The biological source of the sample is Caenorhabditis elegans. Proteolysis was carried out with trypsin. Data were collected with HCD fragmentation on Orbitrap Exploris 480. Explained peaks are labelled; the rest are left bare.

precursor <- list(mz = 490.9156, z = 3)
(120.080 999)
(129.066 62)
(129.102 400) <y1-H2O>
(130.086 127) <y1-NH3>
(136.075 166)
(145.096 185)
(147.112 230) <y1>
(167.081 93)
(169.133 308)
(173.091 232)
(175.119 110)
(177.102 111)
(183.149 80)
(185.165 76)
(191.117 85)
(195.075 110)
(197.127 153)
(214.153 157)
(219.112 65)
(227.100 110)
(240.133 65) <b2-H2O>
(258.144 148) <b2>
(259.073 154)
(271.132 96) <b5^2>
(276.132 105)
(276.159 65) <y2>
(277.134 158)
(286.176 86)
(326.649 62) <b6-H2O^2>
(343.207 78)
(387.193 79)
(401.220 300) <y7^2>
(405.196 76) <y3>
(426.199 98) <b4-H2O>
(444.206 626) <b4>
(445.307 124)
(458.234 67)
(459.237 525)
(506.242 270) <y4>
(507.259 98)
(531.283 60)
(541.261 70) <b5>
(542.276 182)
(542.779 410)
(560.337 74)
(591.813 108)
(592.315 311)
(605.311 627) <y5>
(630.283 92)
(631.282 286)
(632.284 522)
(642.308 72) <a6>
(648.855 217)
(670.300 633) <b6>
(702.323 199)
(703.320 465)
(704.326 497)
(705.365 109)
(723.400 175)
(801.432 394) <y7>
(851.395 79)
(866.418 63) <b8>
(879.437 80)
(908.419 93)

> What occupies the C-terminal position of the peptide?
Lysine, written K.

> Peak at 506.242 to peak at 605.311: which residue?
The spacing of 99.069 matches valine (V), whose residue mass is 99.068.

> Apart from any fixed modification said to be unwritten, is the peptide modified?
No, none to report.

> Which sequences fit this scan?
KEDAPEPVVTEEK
Probability correct: 99%
Other contenders: nothing close

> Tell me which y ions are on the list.
y1, y2, y3, y4, y5 and y7.

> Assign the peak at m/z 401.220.
That peak, m/z 401.220, is y7^2: the last 7 residues (PVVTEEK), charge 2+.